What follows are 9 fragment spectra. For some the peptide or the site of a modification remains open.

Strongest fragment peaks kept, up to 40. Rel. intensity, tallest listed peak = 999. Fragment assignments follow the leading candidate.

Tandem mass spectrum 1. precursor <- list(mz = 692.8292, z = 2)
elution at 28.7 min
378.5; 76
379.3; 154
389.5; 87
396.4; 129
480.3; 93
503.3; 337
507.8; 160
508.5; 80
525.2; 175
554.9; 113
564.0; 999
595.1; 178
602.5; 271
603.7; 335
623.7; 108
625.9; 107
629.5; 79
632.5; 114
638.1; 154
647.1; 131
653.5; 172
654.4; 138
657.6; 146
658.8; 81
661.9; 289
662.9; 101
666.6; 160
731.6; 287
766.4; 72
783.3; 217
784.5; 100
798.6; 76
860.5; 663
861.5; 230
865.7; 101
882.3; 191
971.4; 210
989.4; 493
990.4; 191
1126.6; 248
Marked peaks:
389.5 → y3 +TLR
503.3 → y4 +N
602.5 → y5 +V
731.6 → y6 +E
860.5 → y7 +E
989.4 → y8 +E
1126.6 → y9 +H
564.0 → y9++
396.4 → b3 +[+57.0215]-SNH
525.2 → b4 +E
783.3 → b6 +EE
882.3 → b7 +V
379.3 → b3-NH3
766.4 → b6-NH3
784.5 → b6 M+1
861.5 → y7 M+1
990.4 → y8 M+1
Sequences that fit:
- [+57.0215]-SNHEEEVNTLR: 0.70
Observed mass: 1383.644 Da

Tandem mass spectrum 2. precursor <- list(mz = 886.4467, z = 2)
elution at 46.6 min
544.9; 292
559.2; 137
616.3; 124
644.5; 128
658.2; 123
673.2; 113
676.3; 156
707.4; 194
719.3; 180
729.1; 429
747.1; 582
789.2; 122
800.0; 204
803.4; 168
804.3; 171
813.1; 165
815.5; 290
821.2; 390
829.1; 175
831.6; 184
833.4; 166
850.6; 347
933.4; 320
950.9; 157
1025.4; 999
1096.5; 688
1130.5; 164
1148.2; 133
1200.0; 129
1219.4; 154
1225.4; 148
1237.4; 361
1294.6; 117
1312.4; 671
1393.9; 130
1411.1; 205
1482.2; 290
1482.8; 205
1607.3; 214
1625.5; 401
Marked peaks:
707.4 → y6
821.2 → y7 +N
1025.4 → y9 +GF
1096.5 → y10 +A
1225.4 → y11 +E
1312.4 → y12 +S
1482.8 → y14 +GL
815.5 → y15++ +F
850.6 → y16++ +A
676.3 → b7
747.1 → b8 +A
804.3 → b9 +G
1237.4 → b13
1625.5 → b16 +C[+71.0371]LT
803.4 → y7-H2O
1294.6 → y12-H2O
658.2 → b7-H2O
729.1 → b8-H2O
933.4 → b10-H2O
1219.4 → b13-H2O
Sequences that fit:
- AAFGLSEAGFNTAC[+71.0371]LTK: 0.35
Observed mass: 1770.879 Da

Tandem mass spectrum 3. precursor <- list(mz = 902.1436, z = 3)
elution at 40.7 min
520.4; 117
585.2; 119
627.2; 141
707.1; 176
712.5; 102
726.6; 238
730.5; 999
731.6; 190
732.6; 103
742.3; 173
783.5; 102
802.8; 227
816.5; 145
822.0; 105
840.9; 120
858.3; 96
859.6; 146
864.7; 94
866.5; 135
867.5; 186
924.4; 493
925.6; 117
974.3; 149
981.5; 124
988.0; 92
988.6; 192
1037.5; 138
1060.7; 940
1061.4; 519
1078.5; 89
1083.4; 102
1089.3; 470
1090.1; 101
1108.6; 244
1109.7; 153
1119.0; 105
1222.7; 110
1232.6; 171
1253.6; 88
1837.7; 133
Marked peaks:
520.4 → y6
730.5 → y8 +PL
867.5 → y9 +H
924.4 → y10 +G
1037.5 → y11 +L
1108.6 → y12 +A
1060.7 → y23++
783.5 → y25+++ +LD
1232.6 → y26++ +D
822.0 → y26+++
859.6 → y27+++ +L
585.2 → b5
707.1 → b14++
1837.7 → b19
988.0 → b20++ +H
981.5 → b9-NH3
742.3 → b15++ or b23-H2O+++
731.6 → y8 M+1
925.6 → y10 M+1
1109.7 → y12 M+1
Sequences that fit:
- [+57.0215]-ALDLDPSKTNVSGGAIALGHPLGGSGSR: 0.30
Observed mass: 2703.409 Da

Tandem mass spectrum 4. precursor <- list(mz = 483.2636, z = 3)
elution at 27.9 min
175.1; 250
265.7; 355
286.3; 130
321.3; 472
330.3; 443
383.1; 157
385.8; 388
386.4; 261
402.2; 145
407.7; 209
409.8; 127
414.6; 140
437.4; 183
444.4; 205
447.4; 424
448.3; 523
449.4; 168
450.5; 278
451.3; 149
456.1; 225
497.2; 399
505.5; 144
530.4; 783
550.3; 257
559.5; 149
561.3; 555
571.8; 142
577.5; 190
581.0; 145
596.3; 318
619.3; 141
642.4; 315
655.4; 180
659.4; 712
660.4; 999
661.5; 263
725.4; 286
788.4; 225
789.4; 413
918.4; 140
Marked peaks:
175.1 → y1 +R
402.2 → y3 +VK
530.4 → y5 +GA
265.7 → y5++
659.4 → y6 +E
330.3 → y6++
788.4 → y7 +E
444.4 → y8++ +V
448.3 → b3 +[+57.0215]-RM[+15.9949]S
561.3 → b4 +L
660.4 → b5 +V
789.4 → b6 +E
918.4 → b7 +E
286.3 → y2-NH3
449.4 → b3 M+1
661.5 → b5 M+1
Sequences that fit:
- [+57.0215]-RM[+15.9949]SLVEEGAVKR: 0.70
Observed mass: 1446.769 Da

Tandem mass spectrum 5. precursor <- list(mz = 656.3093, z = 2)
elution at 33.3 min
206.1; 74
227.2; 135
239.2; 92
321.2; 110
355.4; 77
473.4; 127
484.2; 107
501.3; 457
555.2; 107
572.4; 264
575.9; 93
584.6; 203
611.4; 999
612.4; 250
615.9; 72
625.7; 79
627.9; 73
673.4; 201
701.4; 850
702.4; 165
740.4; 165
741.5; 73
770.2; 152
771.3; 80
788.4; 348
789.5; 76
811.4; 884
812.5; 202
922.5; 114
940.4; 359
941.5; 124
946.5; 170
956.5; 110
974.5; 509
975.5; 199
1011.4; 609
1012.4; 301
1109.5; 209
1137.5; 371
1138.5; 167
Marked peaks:
611.4 → y4
740.4 → y5 +E
811.4 → y6 +A
940.4 → y7 +E
1011.4 → y8 +A
584.6 → y9++ +R
501.3 → b4
572.4 → b5 +A
701.4 → b6 +E
788.4 → b7 +S
974.5 → b8 +W
1137.5 → b9 +Y
321.2 → y2-NH3
922.5 → y7-H2O
355.4 → b3-NH3
484.2 → b4-NH3
555.2 → b5-NH3
956.5 → b8-H2O
473.4 → a4
946.5 → a8
612.4 → y4 M+1
702.4 → b6 M+1
741.5 → y5 M+1
789.5 → b7 M+1
812.5 → y6 M+1
941.5 → y7 M+1
975.5 → b8 M+1
1012.4 → y8 M+1
1138.5 → b9 M+1
Sequences that fit:
- [+57.0215]-SRAEAESWYR: 0.75
Observed mass: 1310.604 Da

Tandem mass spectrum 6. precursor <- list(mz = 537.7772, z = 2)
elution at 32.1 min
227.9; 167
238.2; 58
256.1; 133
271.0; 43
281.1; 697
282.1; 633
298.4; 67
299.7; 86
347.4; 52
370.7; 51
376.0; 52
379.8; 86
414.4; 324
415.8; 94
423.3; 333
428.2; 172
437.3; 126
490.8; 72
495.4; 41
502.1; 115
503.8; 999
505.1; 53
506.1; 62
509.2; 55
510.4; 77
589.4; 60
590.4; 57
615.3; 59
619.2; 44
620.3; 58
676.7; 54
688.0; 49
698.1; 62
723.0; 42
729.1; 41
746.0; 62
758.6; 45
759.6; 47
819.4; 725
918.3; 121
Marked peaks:
589.4 → y5
819.4 → y7 +DD
918.3 → y8 +V
256.1 → b2 +[+57.0215]-VV
615.3 → b5 +DDE
238.2 → b2-H2O
Sequences that fit:
- [+57.0215]-VVDDELATR: 0.75
Observed mass: 1073.540 Da

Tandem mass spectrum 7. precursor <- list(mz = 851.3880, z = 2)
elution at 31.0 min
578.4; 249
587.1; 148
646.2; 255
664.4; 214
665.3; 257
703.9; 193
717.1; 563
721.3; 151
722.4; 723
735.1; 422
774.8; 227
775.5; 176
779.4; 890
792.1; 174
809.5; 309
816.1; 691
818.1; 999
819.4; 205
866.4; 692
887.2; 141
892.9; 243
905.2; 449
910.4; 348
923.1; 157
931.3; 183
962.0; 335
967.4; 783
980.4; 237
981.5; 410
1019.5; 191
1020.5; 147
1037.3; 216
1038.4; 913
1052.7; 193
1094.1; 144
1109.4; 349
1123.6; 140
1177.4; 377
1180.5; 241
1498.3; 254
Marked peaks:
578.4 → y5
665.3 → y6 +S
722.4 → y7 +G
779.4 → y8 +G
866.4 → y9 +S
967.4 → y10 +T
1038.4 → y11 +A
1109.4 → y12 +A
1180.5 → y13 +A
664.4 → b7
735.1 → b8 +A
980.4 → b11 +TSG
1037.3 → b12 +G
646.2 → b7-H2O
1019.5 → b12-H2O
1020.5 → b12-H2O M+1
Sequences that fit:
- GTSFEAAATSGGSASSE[+57.0215]K: 0.65
- GTSFEAAATSGGSASSEK[+57.0215]: 0.05
Too few site-determining ions to place the modification firmly.
Observed mass: 1700.761 Da

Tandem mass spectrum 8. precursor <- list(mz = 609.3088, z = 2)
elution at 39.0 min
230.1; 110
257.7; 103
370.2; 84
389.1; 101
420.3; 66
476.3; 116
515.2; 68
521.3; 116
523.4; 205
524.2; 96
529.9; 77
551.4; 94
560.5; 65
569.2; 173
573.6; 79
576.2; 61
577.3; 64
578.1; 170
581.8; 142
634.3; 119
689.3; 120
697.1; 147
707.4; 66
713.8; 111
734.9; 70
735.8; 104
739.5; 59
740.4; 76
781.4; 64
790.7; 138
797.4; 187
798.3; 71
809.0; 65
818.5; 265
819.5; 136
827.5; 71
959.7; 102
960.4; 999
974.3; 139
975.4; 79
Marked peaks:
420.3 → y4
521.3 → y5 +T
634.3 → y6 +I
797.4 → y7 +Y
960.4 → y8 +Y
697.1 → b5
230.1 → a2
827.5 → a7
Sequences that fit:
- [+57.0215]-SIYYITGESK: 0.65
Observed mass: 1216.603 Da

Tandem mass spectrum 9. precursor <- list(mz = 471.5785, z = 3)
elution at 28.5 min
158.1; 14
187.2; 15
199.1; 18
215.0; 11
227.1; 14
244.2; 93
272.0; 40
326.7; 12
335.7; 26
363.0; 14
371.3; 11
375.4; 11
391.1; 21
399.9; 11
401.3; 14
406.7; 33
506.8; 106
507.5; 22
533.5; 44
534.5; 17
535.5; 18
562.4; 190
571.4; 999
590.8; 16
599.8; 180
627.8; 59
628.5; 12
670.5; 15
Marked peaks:
533.5 → y5
335.7 → y6++ +H
406.7 → y8++ +AA
506.8 → y10++ +AE
571.4 → y11++ +E
627.8 → y12++ +I
562.4 → y11-H2O++
244.2 → a2
534.5 → y5 M+1
Sequences that fit:
- [+57.0215]-TIEAEAAHGTVTR: 0.70
Observed mass: 1411.714 Da

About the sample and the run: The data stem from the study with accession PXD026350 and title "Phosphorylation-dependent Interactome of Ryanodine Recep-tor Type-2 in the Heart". The sample was taken from Mus musculus. Recorded for this sample: material: heart ventricle lysate. The protease here was trypsin. Fragmentation: CID; instrument: LTQ Orbitrap Discovery. The fragment scans are low resolution (about ±0.5 m/z).